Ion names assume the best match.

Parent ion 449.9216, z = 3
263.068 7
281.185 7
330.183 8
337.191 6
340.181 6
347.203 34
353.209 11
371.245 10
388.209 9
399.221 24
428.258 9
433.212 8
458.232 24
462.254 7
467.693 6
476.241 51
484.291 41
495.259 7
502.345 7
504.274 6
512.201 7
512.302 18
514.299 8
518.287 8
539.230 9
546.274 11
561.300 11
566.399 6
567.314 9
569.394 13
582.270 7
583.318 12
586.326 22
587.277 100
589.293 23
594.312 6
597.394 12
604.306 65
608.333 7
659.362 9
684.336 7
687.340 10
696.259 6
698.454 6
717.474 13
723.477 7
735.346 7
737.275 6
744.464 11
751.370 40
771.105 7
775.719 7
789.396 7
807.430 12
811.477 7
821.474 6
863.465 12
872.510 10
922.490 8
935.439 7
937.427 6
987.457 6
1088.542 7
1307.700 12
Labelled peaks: 347.203 y_3; 428.258 b_7-NH3++; 458.232 y_4-H2O; 476.241 y_4; 587.277 y_5-NH3; 597.394 b_5; 604.306 y_5; 744.464 b_6; 751.370 y_6; 872.510 b_7
Ranking: {"LKELIFQETAR": "probable, 90%"}
Modified residues: none
Formula: C61H102N16O18
Precursor error: -9.5 ppm
Share of listed intensity explained: 41%
Bonds covered: 4 of 10
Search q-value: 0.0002
Organism: Homo sapiens
Stretches of unproven order: L1-I5, T9-R11

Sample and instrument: Taxon: Homo sapiens. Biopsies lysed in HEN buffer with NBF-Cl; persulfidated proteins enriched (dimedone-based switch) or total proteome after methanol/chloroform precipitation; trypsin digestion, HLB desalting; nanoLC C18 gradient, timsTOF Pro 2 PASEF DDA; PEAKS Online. Conditions of this sample: material: esophageal biopsy. Proteolytic enzyme: trypsin. The mass spectrometer was timsTOF Pro 2.